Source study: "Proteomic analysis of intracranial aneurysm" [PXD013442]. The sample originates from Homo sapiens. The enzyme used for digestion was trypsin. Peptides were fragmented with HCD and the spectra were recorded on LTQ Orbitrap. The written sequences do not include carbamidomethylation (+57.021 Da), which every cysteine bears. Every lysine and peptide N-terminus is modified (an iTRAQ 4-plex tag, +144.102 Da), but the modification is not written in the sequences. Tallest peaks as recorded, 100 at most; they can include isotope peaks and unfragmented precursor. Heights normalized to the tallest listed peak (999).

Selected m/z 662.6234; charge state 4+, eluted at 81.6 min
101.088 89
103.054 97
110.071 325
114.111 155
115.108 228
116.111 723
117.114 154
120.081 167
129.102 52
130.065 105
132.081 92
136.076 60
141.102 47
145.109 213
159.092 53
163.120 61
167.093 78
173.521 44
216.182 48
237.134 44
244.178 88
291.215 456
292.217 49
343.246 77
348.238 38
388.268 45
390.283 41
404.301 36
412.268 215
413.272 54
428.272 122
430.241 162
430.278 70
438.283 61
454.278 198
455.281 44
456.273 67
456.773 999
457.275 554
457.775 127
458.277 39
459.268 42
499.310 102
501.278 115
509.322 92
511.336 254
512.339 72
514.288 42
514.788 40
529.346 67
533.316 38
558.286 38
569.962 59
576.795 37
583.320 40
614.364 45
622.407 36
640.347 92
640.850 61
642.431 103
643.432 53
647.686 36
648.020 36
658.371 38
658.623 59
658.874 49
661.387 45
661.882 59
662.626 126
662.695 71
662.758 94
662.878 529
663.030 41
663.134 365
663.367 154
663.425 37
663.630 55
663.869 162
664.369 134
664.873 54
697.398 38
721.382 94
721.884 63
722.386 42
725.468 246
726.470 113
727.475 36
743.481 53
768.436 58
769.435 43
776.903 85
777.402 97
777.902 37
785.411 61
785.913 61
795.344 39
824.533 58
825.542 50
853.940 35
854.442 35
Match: VVSVLTVVHQDWLN(deam)GKEYK (very strong)
Mods: deamidation on N14
Molecular formula: C114[13C]9H195N28[15N]3O33
Monoisotopic mass: 2646.4747 Da
Matched intensity: 63%
From protein: Immunoglobulin heavy constant gamma 2 (IGHG2, P01859)
Observed mass: 2646.464 Da
Matched peaks:
- 110.07: Imm-H
- 114.11: reporter ion
- 115.11: reporter ion
- 116.11: reporter ion
- 117.11: reporter ion
- 136.08: Imm-Y
- 145.11: tag ion
- 159.09: Imm-W
- 216.18: a1
- 237.13: internal-VH
- 244.18: b1
- 291.22: y1
- 292.22: y1+i
- 343.25: b2
- 412.27: b3-H2O
- 413.27: b3-H2O+i
- 430.28: b3
- 454.28: y2
- 455.28: y2+i
- 456.77: y5²⁺
- 457.28: y5²⁺+i
- 457.78: y5²⁺+2i
- 458.28: y5²⁺+3i
- 459.27: internal-GKE
- 511.34: b4-H2O
- 512.34: b4-H2O+i
- 514.29: y6²⁺
- 514.79: y6²⁺+i
- 529.35: b4
- 583.32: y3
- 642.43: b5
- 643.43: b5+i
- 658.37: p-NH3⁴⁺
- 658.62: p-NH3⁴⁺+i
- 658.87: p-NH3⁴⁺+2i
- 662.63: p⁴⁺
- 721.38: y9²⁺
- 721.88: y9²⁺+i
- 722.39: y9²⁺+2i
- 725.47: b6-H2O
- 726.47: b6-H2O+i
- 727.48: b6-H2O+2i
- 743.48: b6
- 776.90: y10-NH3²⁺
- 777.40: y10-NH3²⁺+i
- 777.90: y10-NH3²⁺+2i
- 785.41: y10²⁺
- 785.91: y10²⁺+i
- 824.53: b7-H2O
- 825.54: b7-H2O+i
- 853.94: y11²⁺
- 854.44: y11²⁺+i